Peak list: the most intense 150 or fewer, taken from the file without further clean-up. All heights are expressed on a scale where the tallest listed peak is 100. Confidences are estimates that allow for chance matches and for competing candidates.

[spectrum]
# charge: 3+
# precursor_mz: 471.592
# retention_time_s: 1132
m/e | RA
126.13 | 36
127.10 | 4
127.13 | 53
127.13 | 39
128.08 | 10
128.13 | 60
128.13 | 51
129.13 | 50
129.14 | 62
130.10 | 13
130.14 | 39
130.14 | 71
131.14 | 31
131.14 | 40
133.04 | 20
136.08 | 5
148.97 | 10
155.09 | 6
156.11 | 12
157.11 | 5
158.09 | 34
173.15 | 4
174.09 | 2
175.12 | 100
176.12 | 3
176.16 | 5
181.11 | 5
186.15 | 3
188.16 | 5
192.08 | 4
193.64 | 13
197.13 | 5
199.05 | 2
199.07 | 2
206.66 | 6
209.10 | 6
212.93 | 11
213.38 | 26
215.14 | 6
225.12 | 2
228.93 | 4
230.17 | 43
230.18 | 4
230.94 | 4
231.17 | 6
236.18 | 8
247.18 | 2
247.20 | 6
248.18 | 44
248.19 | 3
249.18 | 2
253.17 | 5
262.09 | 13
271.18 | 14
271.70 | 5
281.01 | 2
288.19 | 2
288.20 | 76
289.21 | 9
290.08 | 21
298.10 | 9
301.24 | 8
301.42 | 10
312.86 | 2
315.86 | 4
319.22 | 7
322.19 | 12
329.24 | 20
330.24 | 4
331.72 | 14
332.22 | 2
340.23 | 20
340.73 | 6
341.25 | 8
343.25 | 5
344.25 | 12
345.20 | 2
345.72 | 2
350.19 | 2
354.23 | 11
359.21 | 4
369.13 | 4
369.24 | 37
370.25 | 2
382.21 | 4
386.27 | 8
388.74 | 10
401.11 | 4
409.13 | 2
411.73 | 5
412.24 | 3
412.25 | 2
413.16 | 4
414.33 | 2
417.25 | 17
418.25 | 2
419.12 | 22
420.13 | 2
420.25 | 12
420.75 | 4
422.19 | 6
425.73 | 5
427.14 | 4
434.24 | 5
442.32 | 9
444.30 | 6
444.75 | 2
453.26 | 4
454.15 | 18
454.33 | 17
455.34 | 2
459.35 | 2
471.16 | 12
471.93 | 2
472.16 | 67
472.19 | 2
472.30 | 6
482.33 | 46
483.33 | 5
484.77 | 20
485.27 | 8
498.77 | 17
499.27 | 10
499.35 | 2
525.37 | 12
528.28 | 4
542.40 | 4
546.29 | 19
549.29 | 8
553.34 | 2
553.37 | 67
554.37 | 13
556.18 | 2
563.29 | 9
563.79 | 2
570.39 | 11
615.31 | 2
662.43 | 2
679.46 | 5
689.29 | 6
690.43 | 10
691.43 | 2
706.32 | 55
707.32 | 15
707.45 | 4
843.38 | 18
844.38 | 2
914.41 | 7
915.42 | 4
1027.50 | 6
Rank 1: (tmt)-RLAHC(cam)EELR, confident
Mods: a TMT 6/10/11-plex tag on the N-terminus and carbamidomethylation on C5
Intensity explained: 67%
Cleavages seen: 8 of 8
Taxon: Mus musculus
Precursor neutral mass: 1411.754 Da
Order taken from the database: none
Interpreted peaks:
- reporter ion, 126.13
- reporter ion, 127.13
- reporter ion, 127.13
- reporter ion, 128.13
- reporter ion, 128.13
- reporter ion, 129.13
- reporter ion, 129.14
- reporter ion, 130.14
- reporter ion, 130.14
- reporter ion, 131.14
- reporter ion, 131.14
- imm(C(cam)), 133.04
- y1-H2O, 157.11
- y1-NH3, 158.09
- y1, 175.12
- y1 isotope, 176.12
- internal AH-CO, 181.11
- b1^2, 193.64
- internal AH, 209.10
- cleaved tag, 230.17
- cleaved tag isotope, 231.17
- internal C(cam)E-CO, 262.09
- y2-NH3, 271.18
- y2, 288.20
- y2 isotope, 289.21
- internal C(cam)E, 290.08
- internal HC(cam), 298.10
- internal LAH, 322.19
- b4-NH3^2, 345.72
- b4^2, 354.23
- internal AHC(cam), 369.13
- b1, 386.27
- internal C(cam)EE-H2O, 401.11
- internal HC(cam)E-H2O, 409.13
- y3, 417.25
- y3 isotope, 418.25
- internal C(cam)EE, 419.12
- internal C(cam)EE isotope, 420.13
- y6^2, 422.19
- b5-NH3^2, 425.73
- internal HC(cam)E, 427.14
- b5^2, 434.24
- b2-NH3, 482.33
- b2-NH3 isotope, 483.33
- b6^2, 498.77
- b6^2 isotope, 499.27
- b2, 499.35
- y4-H2O, 528.28
- a3, 542.40
- y4, 546.29
- b3-NH3, 553.37
- b3-NH3 isotope, 554.37
- internal HC(cam)EE, 556.18
- b7^2, 563.29
- b7^2 isotope, 563.79
- b3, 570.39
- a4, 679.46
- y5-NH3, 689.29
- b4-NH3, 690.43
- b4-NH3 isotope, 691.43
- y5, 706.32
- y5 isotope, 707.32
- b4, 707.45
- y6, 843.38
- y6 isotope, 844.38
- y7, 914.41
- y7 isotope, 915.42
- y8, 1027.50

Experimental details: Organism of origin: Mus musculus. Sample conditions: run type: fraction series; material: hippocampus; time: 12 months of age; extract: RIPA-insoluble fraction (8 M urea, 2% SDS); tmt mix: wild type and N40K transgenic; fraction: 35. The protease used was trypsin. Mass spectrometer: Q Exactive HF. Fragmentation method: HCD.